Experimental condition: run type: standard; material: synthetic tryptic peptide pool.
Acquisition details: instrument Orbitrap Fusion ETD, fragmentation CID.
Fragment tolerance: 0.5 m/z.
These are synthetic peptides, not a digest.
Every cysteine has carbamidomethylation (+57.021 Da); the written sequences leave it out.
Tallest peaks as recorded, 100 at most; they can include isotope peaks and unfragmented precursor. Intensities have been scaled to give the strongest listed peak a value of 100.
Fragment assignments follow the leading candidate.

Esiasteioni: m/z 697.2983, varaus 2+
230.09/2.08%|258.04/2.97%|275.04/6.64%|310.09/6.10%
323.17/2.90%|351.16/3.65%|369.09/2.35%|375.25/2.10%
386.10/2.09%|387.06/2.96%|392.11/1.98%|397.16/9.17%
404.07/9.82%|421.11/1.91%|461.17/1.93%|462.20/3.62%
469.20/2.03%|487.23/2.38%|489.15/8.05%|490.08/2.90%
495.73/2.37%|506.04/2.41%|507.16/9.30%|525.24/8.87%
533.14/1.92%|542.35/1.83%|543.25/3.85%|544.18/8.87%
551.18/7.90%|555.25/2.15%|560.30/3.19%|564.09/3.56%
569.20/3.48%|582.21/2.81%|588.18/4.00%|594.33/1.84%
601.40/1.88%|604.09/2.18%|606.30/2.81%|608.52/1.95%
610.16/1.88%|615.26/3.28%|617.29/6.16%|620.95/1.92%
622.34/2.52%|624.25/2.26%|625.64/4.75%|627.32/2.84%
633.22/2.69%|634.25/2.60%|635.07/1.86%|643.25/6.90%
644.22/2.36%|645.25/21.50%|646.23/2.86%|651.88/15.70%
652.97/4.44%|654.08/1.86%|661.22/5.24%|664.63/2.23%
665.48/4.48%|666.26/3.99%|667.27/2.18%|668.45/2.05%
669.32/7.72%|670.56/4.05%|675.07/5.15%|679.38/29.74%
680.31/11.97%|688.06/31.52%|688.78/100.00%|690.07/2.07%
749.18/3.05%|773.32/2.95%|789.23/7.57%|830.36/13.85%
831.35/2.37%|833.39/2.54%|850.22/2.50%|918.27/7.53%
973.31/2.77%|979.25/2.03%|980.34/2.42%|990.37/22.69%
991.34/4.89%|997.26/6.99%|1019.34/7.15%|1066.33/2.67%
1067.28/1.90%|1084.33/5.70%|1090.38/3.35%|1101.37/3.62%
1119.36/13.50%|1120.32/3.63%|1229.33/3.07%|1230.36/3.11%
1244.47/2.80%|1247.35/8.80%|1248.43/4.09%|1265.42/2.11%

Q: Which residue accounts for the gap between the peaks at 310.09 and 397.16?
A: The residue mass of serine (S) is 87.03, which matches the gap of 87.07.

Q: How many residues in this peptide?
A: A total of 11 residues.

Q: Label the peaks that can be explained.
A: 310.09 y2 +YK, 397.16 y3 +S, 544.18 y4 +F, 645.25 y5 +T, 773.32 y6 +K, 830.36 y7 +G, 990.37 y8 +C, 1119.36 y9 +E, 275.04 b2 +CN, 404.07 b3 +E, 564.09 b4 +C, 749.18 b6 +GK, 850.22 b7 +T, 997.26 b8 +F, 1084.33 b9 +S, 1247.35 b10 +Y, 627.32 y5-H2O, 1101.37 y9-H2O, 258.04 b2-NH3, 386.10 b3-H2O, 387.06 b3-NH3, 604.09 b5-NH3, 979.25 b8-H2O, 980.34 b8-NH3, 1066.33 b9-H2O, 1229.33 b10-H2O, 1230.36 b10-NH3, 688.06 parent-H2O++, 646.23 y5 isotope, 831.35 y7 isotope, 991.34 y8 isotope, 1120.32 y9 isotope, 1248.43 b10 isotope

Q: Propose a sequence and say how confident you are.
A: CNECGKTFSYK (99%)

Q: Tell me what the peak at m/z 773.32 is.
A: The identity of the m/z 773.32 peak is y6: the last 6 residues (KTFSYK), charge 1+.